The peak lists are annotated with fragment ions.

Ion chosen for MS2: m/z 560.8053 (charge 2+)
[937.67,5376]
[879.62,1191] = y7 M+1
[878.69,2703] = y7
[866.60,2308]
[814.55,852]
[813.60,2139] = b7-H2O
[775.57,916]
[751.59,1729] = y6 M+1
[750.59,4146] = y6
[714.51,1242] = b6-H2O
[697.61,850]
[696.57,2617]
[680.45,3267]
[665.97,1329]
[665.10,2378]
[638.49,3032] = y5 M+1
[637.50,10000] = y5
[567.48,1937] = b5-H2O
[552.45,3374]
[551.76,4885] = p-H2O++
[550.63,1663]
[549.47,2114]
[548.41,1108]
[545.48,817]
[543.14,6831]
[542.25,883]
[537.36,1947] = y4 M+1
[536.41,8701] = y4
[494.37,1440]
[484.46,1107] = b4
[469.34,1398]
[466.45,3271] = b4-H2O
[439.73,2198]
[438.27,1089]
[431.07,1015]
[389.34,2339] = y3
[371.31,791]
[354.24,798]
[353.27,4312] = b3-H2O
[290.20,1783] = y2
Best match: EIQLTFVDR, high
Mods: none
Error: +3.2 ppm
Bond coverage: 6 of 8
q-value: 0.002
Residues whose order the peaks leave open: E1-I2, D8-R9

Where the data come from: This one is from Selaginella moellendorffii. Experimental condition: run type: fraction series; material: green tissue; extract: native protein extract, size exclusion chromatography; fraction: SEC fraction 20. The digest was prepared with trypsin. Data acquired on Orbitrap Fusion Lumos. MS2 resolution: low (0.5 m/z tolerance).